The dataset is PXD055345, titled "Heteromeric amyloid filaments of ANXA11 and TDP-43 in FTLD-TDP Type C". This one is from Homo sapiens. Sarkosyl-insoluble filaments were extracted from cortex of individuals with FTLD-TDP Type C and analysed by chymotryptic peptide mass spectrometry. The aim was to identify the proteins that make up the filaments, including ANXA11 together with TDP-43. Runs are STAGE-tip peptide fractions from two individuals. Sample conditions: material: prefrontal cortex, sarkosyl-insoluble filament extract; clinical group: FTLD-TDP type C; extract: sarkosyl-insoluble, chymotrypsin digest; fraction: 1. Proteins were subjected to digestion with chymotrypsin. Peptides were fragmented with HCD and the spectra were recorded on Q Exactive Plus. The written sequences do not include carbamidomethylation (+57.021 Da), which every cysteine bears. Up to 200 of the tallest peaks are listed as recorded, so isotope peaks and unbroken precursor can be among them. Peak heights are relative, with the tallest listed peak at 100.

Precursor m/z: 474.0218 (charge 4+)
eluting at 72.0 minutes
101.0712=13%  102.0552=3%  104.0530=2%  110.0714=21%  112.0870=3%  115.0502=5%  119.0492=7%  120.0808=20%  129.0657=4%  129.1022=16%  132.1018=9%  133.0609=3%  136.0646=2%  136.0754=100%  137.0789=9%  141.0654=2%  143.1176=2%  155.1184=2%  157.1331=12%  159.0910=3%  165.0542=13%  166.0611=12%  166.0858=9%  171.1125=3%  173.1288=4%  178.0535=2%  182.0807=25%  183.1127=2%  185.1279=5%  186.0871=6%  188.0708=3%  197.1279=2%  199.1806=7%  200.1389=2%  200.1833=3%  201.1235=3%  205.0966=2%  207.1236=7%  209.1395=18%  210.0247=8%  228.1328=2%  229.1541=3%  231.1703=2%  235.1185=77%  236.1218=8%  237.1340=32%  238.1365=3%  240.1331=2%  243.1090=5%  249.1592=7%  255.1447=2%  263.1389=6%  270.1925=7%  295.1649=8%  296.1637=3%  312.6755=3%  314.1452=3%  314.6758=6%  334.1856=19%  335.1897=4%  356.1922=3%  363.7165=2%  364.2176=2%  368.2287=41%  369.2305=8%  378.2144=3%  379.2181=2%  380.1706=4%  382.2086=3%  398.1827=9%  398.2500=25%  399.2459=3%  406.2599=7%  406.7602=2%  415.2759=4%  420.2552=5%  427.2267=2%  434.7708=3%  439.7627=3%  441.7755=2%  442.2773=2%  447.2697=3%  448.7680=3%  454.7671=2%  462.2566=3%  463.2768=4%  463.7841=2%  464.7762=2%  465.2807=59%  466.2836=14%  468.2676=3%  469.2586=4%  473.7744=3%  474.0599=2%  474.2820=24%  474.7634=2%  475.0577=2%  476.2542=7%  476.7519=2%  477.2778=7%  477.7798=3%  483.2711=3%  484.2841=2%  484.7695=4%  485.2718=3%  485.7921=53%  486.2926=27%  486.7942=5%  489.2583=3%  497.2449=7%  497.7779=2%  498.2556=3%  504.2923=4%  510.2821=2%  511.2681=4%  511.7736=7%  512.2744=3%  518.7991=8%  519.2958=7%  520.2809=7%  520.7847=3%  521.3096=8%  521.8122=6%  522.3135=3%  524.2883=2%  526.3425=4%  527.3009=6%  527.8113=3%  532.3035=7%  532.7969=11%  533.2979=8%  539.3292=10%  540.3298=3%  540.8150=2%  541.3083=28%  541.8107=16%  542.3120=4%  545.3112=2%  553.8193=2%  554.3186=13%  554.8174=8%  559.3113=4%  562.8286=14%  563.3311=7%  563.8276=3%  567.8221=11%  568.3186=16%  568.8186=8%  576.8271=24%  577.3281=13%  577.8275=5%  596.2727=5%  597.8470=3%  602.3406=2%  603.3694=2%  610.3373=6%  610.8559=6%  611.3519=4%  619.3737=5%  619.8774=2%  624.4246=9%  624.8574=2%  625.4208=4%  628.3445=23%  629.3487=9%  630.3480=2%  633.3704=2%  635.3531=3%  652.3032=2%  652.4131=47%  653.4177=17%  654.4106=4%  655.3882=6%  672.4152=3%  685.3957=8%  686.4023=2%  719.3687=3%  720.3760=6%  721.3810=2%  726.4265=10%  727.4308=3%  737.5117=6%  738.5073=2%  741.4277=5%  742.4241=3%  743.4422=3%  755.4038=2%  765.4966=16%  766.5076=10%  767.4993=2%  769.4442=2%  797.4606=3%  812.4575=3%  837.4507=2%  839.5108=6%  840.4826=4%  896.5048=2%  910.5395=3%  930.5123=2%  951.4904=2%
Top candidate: RIQKEALGGQALYPHVL 0.99
Modified residues: none
Precursor mass error: -2.7 ppm
Cleavages seen: 15 of 16
Species: Homo sapiens
What each peak is: 101.07 (immonium Q); 102.06 (immonium E); 110.07 (immonium H); 112.09 (immonium R-NH3); 132.10 (y1); 136.08 (immonium Y); 137.08 (immonium Y+i); 228.13 (LGG internal); 231.17 (y2); 243.11 (GGQ internal); 270.19 (b2); 314.15 (GGQA internal); 314.68 (y5(2+)); 334.19 (PHV internal); 335.19 (PHV internal+i); 356.19 (LGGQ internal); 363.72 (b6(2+)); 368.23 (y3); 369.23 (y3+i); 398.18 (YPH internal); 398.25 (b3); 420.26 (b7(2+)); 439.76 (b8-H2O(2+)); 447.27 (y4-H2O); 448.77 (b8(2+)); 462.26 (y8-NH3(2+)); 465.28 (y4); 466.28 (y4+i); 477.28 (b9(2+)); 477.78 (b9(2+)+i); 511.27 (LYPH internal); 526.34 (b4); 532.30 (b10-H2O(2+)); 532.80 (b10-NH3(2+)); 533.30 (b10-NH3(2+)+i); 541.31 (b10(2+)); 541.81 (b10(2+)+i); 542.31 (b10(2+)+2i); 567.82 (b11-H2O(2+)); 568.32 (b11-NH3(2+)); 568.82 (b11-NH3(2+)+i); 576.83 (b11(2+)); 577.33 (b11(2+)+i); 577.83 (b11(2+)+2i); 624.86 (b12-NH3(2+)); 628.34 (y5); 629.35 (y5+i); 630.35 (y5+2i); 633.37 (b12(2+)); 655.39 (b5); 726.43 (b6); 727.43 (b6+i); 741.43 (y6); 812.46 (y7); 839.51 (b7)